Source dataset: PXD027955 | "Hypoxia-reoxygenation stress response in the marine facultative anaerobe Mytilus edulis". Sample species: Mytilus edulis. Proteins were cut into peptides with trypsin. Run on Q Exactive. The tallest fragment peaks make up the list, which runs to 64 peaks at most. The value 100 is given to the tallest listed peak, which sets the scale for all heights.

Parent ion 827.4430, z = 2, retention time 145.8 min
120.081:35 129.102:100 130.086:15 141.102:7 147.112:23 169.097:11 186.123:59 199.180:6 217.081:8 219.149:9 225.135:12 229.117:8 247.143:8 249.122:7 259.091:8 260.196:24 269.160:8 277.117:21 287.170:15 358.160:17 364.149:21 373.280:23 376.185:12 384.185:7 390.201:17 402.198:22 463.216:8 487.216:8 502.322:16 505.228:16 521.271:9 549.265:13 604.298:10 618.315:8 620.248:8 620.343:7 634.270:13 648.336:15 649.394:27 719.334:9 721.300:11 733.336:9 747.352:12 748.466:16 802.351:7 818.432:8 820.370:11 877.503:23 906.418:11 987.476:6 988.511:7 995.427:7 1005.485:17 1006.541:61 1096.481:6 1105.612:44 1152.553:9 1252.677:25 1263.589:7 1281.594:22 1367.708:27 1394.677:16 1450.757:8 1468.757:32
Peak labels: [(147.112, "y1 +K"), (260.196, "y2 +I"), (373.280, "y3 +L"), (502.322, "y4 +E"), (649.394, "y5 +F"), (877.503, "y7 +EV"), (1006.541, "y8 +E"), (1105.612, "y9 +V"), (1252.677, "y10 +F"), (1367.708, "y11 +D"), (1468.757, "y12 +T"), (186.123, "b2 +GK"), (287.170, "b3 +T"), (402.198, "b4 +D"), (549.265, "b5 +F"), (648.336, "b6 +V"), (906.418, "b8 +EE"), (1005.485, "b9 +V"), (1152.553, "b10 +F"), (1281.594, "b11 +E"), (1394.677, "b12 +L"), (129.102, "y1-18"), (130.086, "y1-17"), (169.097, "b2-17"), (269.160, "b3-18"), (384.185, "b4-18"), (987.476, "b9-18"), (1263.589, "b11-18"), (521.271, "a5"), (620.343, "a6"), (818.432, "p-18^2"), (217.081, "internal TD"), (219.149, "internal FV-28"), (229.117, "internal VE"), (247.143, "internal FV"), (249.122, "internal FE-28"), (259.091, "internal EE"), (277.117, "internal FE"), (358.160, "internal VEE"), (364.149, "internal TDF"), (376.185, "internal FVE"), (390.201, "internal FEL"), (463.216, "internal TDFV"), (505.228, "internal FVEE"), (120.081, "Imm-F")]
Hits:
1. GKTDFVEEVFELIK, 99%
Modifications: none
Molecular formula: C77H120N16O24
Precursor mass error: +3.2 ppm
Intensity explained: 84%
Bonds covered: 12 of 13
Protein's organism: Mytilus edulis